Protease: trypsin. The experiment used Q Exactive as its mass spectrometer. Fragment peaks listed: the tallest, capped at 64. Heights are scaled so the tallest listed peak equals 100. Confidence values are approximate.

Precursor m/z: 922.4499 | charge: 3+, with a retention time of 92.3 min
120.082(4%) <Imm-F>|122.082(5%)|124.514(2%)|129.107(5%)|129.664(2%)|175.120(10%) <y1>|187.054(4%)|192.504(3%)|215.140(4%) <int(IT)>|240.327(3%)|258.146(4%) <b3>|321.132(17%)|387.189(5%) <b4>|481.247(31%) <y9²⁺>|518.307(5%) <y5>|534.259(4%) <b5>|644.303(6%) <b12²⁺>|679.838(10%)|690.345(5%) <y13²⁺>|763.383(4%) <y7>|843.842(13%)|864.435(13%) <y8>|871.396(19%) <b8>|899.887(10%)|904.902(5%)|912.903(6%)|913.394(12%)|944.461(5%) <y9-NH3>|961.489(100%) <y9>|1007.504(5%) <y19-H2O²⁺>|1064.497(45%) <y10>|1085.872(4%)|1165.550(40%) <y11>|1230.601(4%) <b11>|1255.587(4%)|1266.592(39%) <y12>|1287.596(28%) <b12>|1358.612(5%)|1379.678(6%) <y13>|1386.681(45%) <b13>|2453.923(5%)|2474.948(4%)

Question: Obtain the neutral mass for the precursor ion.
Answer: Take the m/z, subtract 1.00728, multiply what remains by 3, and you get 2764.328 Da.

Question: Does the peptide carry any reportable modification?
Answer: No modifications to list.

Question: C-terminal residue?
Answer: Arginine, i.e. R.

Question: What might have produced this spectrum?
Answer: SGLEFAEHPVYGVITTCPTNMGTGKR - very high, 99%

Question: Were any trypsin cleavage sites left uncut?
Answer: 1 found, after K25.